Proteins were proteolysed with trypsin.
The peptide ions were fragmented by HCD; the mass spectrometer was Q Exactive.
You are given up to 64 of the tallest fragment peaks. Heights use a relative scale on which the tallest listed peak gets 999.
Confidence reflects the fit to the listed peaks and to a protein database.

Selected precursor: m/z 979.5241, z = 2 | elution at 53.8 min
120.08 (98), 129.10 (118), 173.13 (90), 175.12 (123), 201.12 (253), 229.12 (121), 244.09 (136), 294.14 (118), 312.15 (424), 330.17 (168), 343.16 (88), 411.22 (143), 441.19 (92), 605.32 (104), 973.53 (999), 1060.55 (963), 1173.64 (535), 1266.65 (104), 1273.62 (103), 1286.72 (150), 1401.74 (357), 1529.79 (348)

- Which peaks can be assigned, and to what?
  175.12 y1; 201.12 a2; 229.12 b2; 244.09 int(QD); 312.15 b3-H2O; 330.17 b3; 343.16 int(VQD); 411.22 b4-H2O; 605.32 y4; 973.53 y8; 1060.55 y9; 1173.64 y10; 1286.72 y11; 1401.74 y12; 1529.79 y13

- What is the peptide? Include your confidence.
  EVTVQDLLSPASIWLMR - 99%

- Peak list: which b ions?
  b2 and b3.

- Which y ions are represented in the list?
  y1, y4, y8, y9, y10, y11, y12 and y13.

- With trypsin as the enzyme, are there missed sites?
  Zero missed sites.

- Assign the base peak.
  Assignment for m/z 973.53: y8, i.e. the last 8 residues (PASIWLMR), charge 1+.